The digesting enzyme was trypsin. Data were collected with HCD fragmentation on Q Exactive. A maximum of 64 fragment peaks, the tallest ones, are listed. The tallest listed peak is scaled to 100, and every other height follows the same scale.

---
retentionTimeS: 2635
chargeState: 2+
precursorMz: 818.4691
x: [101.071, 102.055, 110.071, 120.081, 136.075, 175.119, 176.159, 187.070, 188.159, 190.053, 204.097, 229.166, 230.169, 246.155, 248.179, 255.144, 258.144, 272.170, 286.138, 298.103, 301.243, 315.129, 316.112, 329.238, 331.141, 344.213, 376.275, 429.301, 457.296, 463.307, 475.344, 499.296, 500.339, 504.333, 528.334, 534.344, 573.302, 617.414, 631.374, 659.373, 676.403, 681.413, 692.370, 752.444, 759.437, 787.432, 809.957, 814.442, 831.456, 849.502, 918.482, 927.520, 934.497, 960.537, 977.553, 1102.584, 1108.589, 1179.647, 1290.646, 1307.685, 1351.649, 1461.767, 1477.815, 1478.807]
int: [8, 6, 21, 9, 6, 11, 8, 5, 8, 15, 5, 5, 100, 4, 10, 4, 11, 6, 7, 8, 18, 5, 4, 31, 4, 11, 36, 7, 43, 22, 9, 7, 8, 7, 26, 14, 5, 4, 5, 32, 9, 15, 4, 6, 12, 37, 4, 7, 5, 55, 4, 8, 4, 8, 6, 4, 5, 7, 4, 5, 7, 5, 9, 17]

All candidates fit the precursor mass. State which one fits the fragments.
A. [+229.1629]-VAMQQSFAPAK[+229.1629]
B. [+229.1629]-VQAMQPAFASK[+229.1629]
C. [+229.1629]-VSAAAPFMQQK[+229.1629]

Answer: B ([+229.1629]-VQAMQPAFASK[+229.1629]).

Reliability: very strong
Identified fragments: 376.275 [y1], 463.307 [y2], 534.344 [y3], 681.413 [y4], 752.444 [y5], 849.502 [y6], 977.553 [y7], 1179.647 [y9], 1307.685 [y10], 329.238 [b1], 457.296 [b2], 528.334 [b3], 659.373 [b4], 787.432 [b5], 1102.584 [b8], 960.537 [y7-NH3], 301.243 [a1], 429.301 [a2], 500.339 [a3], 631.374 [a4], 759.437 [a5], 809.957 [parent-NH3 2+], 331.141 [internal QAM], 101.071 [immonium Q], 120.081 [immonium F], 230.169 [cleaved tag]